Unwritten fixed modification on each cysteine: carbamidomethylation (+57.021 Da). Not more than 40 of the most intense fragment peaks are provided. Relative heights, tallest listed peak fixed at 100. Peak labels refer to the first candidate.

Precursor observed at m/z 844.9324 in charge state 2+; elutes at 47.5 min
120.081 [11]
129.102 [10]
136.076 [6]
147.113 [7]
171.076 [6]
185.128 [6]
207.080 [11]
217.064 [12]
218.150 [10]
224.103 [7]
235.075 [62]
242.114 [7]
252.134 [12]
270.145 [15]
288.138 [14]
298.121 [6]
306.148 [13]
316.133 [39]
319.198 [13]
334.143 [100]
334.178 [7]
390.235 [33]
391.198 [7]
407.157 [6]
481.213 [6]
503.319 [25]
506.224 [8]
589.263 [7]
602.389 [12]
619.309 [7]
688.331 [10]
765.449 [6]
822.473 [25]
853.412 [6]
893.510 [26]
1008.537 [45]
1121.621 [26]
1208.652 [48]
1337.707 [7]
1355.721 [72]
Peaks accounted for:
| m/z | ion |
|---|---|
| 147.113 | y1 |
| 218.150 | y2 |
| 319.198 | y3 |
| 390.235 | y4 |
| 503.319 | y5 |
| 602.389 | y6 |
| 765.449 | y7 |
| 822.473 | y8 |
| 893.510 | y9 |
| 1008.537 | y10 |
| 1121.621 | y11 |
| 1208.652 | y12 |
| 1355.721 | y13 |
| 235.075 | b2 |
| 334.143 | b3 |
| 481.213 | b4 |
| 129.102 | y1-H2O |
| 1337.707 | y13-H2O |
| 171.076 | b2-CH4SO |
| 217.064 | b2-H2O |
| 270.145 | b3-CH4SO |
| 316.133 | b3-H2O |
| 207.080 | a2 |
| 306.148 | a3 |
| 185.128 | internal IA |
| 334.178 | internal SVF |
| 391.198 | internal AGYV |
| 407.157 | internal DAGY |
| 120.081 | imm(F) |
| 136.076 | imm(Y) |
Best match: M(ox)SVFSLDAGYVIATAK (99%)
Elemental formula: C76H121N17O24S
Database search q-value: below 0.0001
Neutral mass: 1687.850 Da
Residues whose order the peaks leave open: M1-S2

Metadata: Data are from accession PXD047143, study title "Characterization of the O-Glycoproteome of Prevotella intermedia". The sample material stems from Prevotella intermedia ATCC 25611 = DSM 20706. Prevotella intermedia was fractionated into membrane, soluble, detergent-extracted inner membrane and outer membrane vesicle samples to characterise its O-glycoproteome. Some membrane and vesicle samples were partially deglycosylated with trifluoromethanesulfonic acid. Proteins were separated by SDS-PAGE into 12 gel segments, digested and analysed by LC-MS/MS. Sample details: strain: ATCC 25611. Peptides were produced with trypsin as the protease. Acquisition instrument: Orbitrap Fusion Lumos.